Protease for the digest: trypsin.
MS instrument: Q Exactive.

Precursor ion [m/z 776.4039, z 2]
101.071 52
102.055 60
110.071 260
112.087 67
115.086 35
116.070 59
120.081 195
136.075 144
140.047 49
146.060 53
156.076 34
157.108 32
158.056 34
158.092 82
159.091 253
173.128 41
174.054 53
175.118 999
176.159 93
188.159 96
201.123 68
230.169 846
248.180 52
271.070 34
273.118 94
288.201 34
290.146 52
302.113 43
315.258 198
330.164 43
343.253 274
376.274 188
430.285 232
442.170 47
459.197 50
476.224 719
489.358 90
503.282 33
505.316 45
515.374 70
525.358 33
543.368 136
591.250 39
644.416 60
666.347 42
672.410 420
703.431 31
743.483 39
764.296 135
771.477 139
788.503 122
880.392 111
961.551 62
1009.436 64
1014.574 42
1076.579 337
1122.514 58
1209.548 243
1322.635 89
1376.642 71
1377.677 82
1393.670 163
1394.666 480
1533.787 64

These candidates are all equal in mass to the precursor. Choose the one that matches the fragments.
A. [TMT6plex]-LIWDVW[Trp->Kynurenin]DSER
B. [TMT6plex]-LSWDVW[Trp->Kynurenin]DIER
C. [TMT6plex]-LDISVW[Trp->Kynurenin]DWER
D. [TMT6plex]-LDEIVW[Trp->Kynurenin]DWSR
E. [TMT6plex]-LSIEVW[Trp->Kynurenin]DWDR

Choice E ([TMT6plex]-LSIEVW[Trp->Kynurenin]DWDR).

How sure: fairly confident
Interpreted peaks: 175.118 is y1; 290.146 is y2; 476.224 is y3; 591.250 is y4; 880.392 is y6; 1009.436 is y7; 1122.514 is y8; 1209.548 is y9; 343.253 is b1; 430.285 is b2; 543.368 is b3; 672.410 is b4; 771.477 is b5; 961.551 is b6; 1076.579 is b7; 1377.677 is b9; 157.108 is y1-18; 158.092 is y1-17; 273.118 is y2-17; 459.197 is y3-17; 764.296 is y5-17; 525.358 is b3-18; 315.258 is a1; 515.374 is a3; 644.416 is a4; 743.483 is a5; 173.128 is internal-SI-28; 201.123 is internal-SI; 302.113 is internal-DW; 330.164 is internal-SIE; 102.055 is imm. E; 112.087 is imm. R-17; 159.091 is imm. W; 230.169 is intact tag